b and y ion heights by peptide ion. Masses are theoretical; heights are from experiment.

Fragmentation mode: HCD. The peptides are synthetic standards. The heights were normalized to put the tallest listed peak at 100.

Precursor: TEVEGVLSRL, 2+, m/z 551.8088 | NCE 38
231.098: 100 (b2) / 644.409: 82 (y6) / 773.452: 75 (y7) / 872.520: 61 (y8) / 488.319: 27 (y4) / 375.235: 19 (y3)
132.102: 10 (y1) / 330.166: 9 (b3) / 587.388: 9 (y5) / 288.203: 4 (y2) / 1001.563: 2 (y9) / 486.261: 2 (b9^2)

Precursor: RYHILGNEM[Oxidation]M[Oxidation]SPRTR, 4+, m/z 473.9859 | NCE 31
457.231: 100 (b3) / 605.769: 33 (y10^2) / 570.315: 28 (b4) / 662.311: 16 (y11^2) / 285.661: 16 (b4^2) / 229.119: 14 (b3^2)
455.715: 5 (y7^2) / 577.258: 4 (y9^2) / 342.203: 4 (b5^2) / 565.774: 4 (b9^2) / 320.172: 4 (b2) / 370.714: 3 (b6^2)
427.735: 3 (b7^2) / 492.257: 2 (b8^2) / 441.876: 2 (y11^3) / 175.119: 2 (y1) / 520.237: 2 (y8^2) / 740.420: 2 (b6)
718.853: 2 (y12^2) / 265.164: 1 (y4^2)

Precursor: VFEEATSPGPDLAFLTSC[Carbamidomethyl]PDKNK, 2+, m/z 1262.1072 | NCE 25
1759.868: 100 (y16) / 880.438: 84 (y16^2) / 601.330: 54 (y5) / 949.441: 44 (y8) / 923.954: 40 (y17^2) / 1393.714: 39 (y12)
764.346: 33 (b7) / 1209.593: 32 (y10) / 389.251: 32 (y3) / 848.393: 30 (y7) / 576.266: 29 (b5) / 974.478: 29 (y18^2)
677.314: 27 (b6) / 1074.518: 24 (y20^2) / 1062.525: 23 (y9) / 1009.996: 23 (y19^2) / 761.361: 22 (y6) / 505.229: 19 (b4)
1846.900: 18 (y17) / 247.144: 16 (b2) / 1139.039: 16 (y21^2) / 1280.630: 15 (y11) / 376.187: 14 (b3) / 1130.500: 13 (b11)
1605.794: 13 (y14) / 1662.816: 11 (y15) / 261.156: 10 (y2) / 1314.621: 9 (b13) / 1243.584: 8 (b12) / 918.420: 7 (b9)
1212.573: 6 (y22^2) / 1574.774: 6 (b15) / 1461.690: 5 (b14)

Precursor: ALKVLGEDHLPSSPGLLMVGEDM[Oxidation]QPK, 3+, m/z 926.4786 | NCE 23
820.351: 100 (y7) / 864.488: 66 (b17^2) / 919.419: 61 (y8) / 930.008: 56 (b18^2) / 979.543: 49 (b19^2) / 1050.459: 47 (y9)
851.413: 43 (y16^2) / 807.946: 37 (b16^2) / 715.855: 29 (y13^2) / 1076.610: 25 (b10) / 1163.543: 24 (y10) / 1183.572: 22 (y22^2)
412.292: 19 (b4) / 763.329: 17 (y6) / 1347.727: 16 (b13) / 244.166: 16 (y2) / 519.260: 15 (y4) / 538.809: 15 (b10^2)
1267.635: 12 (b24^2) / 460.213: 12 (y8^2) / 525.376: 9 (b5)